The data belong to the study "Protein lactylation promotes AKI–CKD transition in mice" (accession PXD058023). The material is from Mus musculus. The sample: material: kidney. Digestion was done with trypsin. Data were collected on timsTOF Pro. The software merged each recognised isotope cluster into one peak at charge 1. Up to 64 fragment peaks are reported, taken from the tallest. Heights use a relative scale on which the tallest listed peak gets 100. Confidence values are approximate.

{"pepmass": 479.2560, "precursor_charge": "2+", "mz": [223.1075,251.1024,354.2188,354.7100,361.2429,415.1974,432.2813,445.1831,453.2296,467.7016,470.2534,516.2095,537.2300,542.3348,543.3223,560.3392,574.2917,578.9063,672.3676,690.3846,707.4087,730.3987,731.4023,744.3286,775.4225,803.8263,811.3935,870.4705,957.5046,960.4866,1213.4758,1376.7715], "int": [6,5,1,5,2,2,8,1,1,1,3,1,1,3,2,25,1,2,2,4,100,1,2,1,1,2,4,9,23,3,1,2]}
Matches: {"SYFQAK[+86.0368]K": "highly likely, 90%"}
Mods: hydroxyisobutyrylation on K6; Molecular formula: C45H68N10O13; Monoisotopic mass: 956.4967 Da; Backbone bonds with an ion: 6 of 6; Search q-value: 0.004; Protein's organism: Mus musculus; Observed mass: 956.497 Da; Cleavage: one end was not made by the enzyme; Order not shown by the fragments: none
Annotation: y2 361.2429 | y3 432.2813 | y4 560.3392 | y5 707.4087 | y6 870.4705 | b2 251.1024 | b6 811.3935 | y5-NH3 690.3846 | a2 223.1075 | precursor-H2O++ 470.2534 | precursor 957.5046